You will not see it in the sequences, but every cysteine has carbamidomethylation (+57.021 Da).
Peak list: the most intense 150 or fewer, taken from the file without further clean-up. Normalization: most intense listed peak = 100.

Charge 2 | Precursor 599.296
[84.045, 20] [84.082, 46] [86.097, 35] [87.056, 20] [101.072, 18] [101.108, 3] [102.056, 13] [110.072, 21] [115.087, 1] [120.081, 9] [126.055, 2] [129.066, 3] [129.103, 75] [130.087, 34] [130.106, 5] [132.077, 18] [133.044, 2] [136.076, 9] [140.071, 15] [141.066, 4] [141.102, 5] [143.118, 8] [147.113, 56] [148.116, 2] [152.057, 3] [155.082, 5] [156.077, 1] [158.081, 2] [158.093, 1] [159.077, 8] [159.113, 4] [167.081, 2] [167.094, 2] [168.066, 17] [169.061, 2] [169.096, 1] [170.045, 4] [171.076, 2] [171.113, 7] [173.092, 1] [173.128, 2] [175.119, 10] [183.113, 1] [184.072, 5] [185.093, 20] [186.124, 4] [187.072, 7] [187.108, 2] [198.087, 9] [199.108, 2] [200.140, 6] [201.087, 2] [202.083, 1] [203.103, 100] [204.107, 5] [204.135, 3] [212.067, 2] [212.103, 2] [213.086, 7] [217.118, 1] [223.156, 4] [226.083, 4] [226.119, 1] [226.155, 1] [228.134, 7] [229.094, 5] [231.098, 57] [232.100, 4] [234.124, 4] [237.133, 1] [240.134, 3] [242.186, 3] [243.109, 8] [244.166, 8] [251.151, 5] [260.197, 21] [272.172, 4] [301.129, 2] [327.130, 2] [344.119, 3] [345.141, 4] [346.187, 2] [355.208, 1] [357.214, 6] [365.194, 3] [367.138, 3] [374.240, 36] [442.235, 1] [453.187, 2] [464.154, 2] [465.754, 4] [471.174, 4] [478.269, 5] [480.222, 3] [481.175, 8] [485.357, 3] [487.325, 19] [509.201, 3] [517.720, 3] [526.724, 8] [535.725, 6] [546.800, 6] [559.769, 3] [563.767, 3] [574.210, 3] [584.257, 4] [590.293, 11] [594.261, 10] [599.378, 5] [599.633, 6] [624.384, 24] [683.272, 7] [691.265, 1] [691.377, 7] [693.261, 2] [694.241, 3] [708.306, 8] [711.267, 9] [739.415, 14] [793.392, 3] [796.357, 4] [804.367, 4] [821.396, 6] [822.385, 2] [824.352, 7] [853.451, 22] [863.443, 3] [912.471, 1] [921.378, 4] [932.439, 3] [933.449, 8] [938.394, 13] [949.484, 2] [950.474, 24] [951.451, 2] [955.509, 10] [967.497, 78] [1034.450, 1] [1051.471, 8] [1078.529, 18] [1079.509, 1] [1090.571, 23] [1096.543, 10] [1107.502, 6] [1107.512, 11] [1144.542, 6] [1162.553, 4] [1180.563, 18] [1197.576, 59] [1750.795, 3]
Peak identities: 147.113 -> y1 +K, 260.197 -> y2 +L, 374.240 -> y3 +N, 487.325 -> y4 +I, 624.384 -> y5 +H, 739.415 -> y6 +D, 853.451 -> y7 +N, 967.497 -> y8 +N, 1096.543 -> y9 +E, 231.098 -> b2 +TE, 345.141 -> b3 +N, 574.210 -> b5 +ND, 711.267 -> b6 +H, 824.352 -> b7 +I, 938.394 -> b8 +N, 129.103 -> y1-H2O, 130.087 -> y1-NH3, 242.186 -> y2-H2O, 357.214 -> y3-NH3, 949.484 -> y8-H2O, 950.474 -> y8-NH3, 1078.529 -> y9-H2O, 1079.509 -> y9-NH3, 213.086 -> b2-H2O, 327.130 -> b3-H2O, 693.261 -> b6-H2O, 694.241 -> b6-NH3, 921.378 -> b8-NH3, 1034.450 -> b9-NH3, 203.103 -> a2, 683.272 -> a6, 796.357 -> a7, 590.293 -> parent-H2O^2+, 200.140 -> internal-IN-CO, 223.156 -> internal-HI-CO, 228.134 -> internal-IN, 229.094 -> internal-NN, 251.151 -> internal-HI, 344.119 -> internal-NND, 365.194 -> internal-HIN, 367.138 -> internal-NDH, 480.222 -> internal-NDHI, 84.045 -> imm. E-H2O, 84.082 -> imm. K-NH3, 86.097 -> imm. L/I, 87.056 -> imm. N, 101.108 -> imm. K, 102.056 -> imm. E, 110.072 -> imm. H, 130.106 -> y1-H2O 13C, 148.116 -> y1 13C, 204.107 -> a2 13C, 232.100 -> b2 13C
Peptide: TENNDHINLK (prob. 99%)
Chemical formula: C49H80N16O19; Explained intensity: 62%; Bonds covered: 9 of 9; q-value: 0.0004; Protein: Small ubiquitin-related modifier 2 (Sumo2, P61957); Position in protein: 12-21; Measured neutral mass: 1196.577 Da; Stretches of unproven order: none

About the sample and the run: Organism: Mus musculus. Recorded for this sample: strain: NOD; material: pancreatic islets. Enzyme: trypsin. Spectra were acquired on timsTOF. These are deconvoluted peaks, so an ion of higher charge, the precursor included, can appear at its 1+ m/z.